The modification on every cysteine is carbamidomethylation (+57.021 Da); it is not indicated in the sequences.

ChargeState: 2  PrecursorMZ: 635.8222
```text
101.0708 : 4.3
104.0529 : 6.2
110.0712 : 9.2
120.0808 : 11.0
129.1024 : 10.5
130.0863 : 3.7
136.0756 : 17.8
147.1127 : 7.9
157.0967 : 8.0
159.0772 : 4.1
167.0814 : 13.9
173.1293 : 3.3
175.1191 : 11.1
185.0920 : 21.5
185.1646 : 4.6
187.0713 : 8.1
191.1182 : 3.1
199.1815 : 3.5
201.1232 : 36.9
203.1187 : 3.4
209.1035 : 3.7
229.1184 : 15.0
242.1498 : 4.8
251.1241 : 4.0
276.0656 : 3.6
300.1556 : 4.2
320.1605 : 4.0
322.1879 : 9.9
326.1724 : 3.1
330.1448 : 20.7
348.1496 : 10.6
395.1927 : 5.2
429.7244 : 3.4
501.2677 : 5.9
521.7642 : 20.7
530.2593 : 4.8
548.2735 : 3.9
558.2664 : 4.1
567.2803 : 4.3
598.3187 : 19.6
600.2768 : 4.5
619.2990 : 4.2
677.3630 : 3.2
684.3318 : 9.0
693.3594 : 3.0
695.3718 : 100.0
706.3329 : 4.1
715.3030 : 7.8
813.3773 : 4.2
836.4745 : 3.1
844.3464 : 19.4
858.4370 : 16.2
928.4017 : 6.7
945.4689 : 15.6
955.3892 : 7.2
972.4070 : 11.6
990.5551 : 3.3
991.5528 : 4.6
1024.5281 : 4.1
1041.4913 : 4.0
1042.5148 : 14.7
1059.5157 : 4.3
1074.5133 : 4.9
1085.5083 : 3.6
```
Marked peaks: y1 +K = 147.1127 | y5 = 501.2677 | y6 +P = 598.3187 | y7 +P = 695.3718 | y8 +Y = 858.4370 | y8^2 = 429.7244 | y9 +S = 945.4689 | y10 +P = 1042.5148 | y10^2 = 521.7642 | b2 +DL = 229.1184 | b3 +P = 326.1724 | y1-18 = 129.1024 | y1-17 = 130.0863 | y7-18 = 677.3630 | b4-18 = 395.1927 | a2 = 201.1232 | internal-PS-28 = 157.0967 | internal-EG-28 = 159.0772 | internal-PS-18 = 167.0814 | internal-PS = 185.0920 | internal-EG = 187.0713 | imm. Y = 136.0756
Possible peptides:
  DLPSYPPPEGAK (very strong)
PTMs: none; Theoretical neutral mass: 1269.6241 Da; Precursor mass error: +4.5 ppm; Share of listed intensity explained: 58%; Backbone bonds with an ion: 7 of 11; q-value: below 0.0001; Observed mass: 1269.630 Da; Order taken from the database: D1-L2, P8-A11

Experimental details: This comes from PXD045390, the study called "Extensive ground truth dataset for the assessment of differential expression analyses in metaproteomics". Proteins were cut into peptides with trypsin. The measurements used Orbitrap Exploris 480 as the mass spectrometer and HCD for fragmentation.